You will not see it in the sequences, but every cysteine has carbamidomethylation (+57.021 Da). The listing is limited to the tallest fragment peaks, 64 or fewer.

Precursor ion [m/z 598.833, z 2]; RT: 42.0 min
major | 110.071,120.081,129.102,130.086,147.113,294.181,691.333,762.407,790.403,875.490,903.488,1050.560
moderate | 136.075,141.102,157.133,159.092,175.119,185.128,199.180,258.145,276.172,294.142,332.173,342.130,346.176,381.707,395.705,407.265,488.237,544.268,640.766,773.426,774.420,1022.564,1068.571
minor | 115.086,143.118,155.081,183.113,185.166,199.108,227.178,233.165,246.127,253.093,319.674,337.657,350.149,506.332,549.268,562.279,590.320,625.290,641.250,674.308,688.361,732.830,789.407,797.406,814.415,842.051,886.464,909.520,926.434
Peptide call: MRGQAFVIFK
Confidence in the match: 99%
Mods: none
Elemental formula: C56H89N15O12S
Calculated mass: 1195.6536 Da
Backbone bonds with an ion: 6 of 9
Residues the ladder does not order: M1-R2, G3-A5
Peak identities: 790.403 b7; 903.488 b8; 120.081 imm. F; 129.102 y1-18; 294.181 y2; 147.113 y1; 875.490 a8; 691.333 b6; 130.086 y1-17; 1050.560 b9; 762.407 a7; 1022.564 a9; 407.265 y3; 544.268 b5; 395.705 b7^2+; 276.172 y2-18; 909.520 y8; 590.320 precursor-17^2+; 506.332 y4; 886.464 b8-17; 337.657 b6-17^2+; 674.308 b6-17

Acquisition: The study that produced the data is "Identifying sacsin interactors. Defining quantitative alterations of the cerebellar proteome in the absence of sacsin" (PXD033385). The study covers Homo sapiens and Mus musculus. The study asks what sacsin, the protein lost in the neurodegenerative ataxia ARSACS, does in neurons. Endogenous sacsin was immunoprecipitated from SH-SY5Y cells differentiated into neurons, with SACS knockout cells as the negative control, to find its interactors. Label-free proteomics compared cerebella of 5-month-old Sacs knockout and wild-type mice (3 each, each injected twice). The sample: strain: C57BL/6; material: cerebellum; genotype: wild type; extract: whole tissue lysate (8 M urea); method: Orbitrap Exploris 480. The protein sample was treated with trypsin for digestion. The data were collected using HCD fragmentation.